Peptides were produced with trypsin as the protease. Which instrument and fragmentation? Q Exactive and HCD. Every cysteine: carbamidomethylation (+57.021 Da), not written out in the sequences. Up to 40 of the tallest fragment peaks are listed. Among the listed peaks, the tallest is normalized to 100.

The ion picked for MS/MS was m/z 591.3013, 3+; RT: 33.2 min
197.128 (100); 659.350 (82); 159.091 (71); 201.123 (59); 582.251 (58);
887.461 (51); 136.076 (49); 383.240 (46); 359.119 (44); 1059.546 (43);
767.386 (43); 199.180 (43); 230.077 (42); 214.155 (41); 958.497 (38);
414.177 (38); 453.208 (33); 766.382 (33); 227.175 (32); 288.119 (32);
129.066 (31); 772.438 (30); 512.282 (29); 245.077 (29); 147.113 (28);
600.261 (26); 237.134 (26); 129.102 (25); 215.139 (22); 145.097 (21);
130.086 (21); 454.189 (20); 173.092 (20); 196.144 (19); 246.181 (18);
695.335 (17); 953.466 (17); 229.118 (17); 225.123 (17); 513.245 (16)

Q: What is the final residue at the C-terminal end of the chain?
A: Lysine, K.

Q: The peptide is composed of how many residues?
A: It has 15 residues.

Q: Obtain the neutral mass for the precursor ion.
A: 1770.882 Da [(m/z − 1.00728) × 3].

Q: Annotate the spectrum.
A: y1 +K 147.113; y2 +V 246.181; y3 +H 383.240; y4 +E 512.282; y5 +F 659.350; y6 +I 772.438; y7 +D 887.461; y8 +A 958.497; y9 +T 1059.546; b5 600.261; y1-H2O 129.102; y1-NH3 130.086; b2-NH3 225.123; b4-H2O 453.208; b4-NH3 454.189; b5-H2O 582.251; b6-H2O 695.335; a2 214.155; int. TA-CO 145.097; int. TA 173.092; int. IT-H2O 197.128; int. DI-CO 201.123; int. IT 215.139; int. DI 229.118; int. ND 230.077; int. HV 237.134; int. DE 245.077; int. TAD 288.119; int. NDE 359.119; int. FEH 414.177; int. FEHV 513.245

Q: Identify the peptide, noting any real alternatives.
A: QINDEITADIFEHVK (confident)

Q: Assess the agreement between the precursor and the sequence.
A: The calculated value is m/z 591.3002, and the resulting error is +1.8 ppm.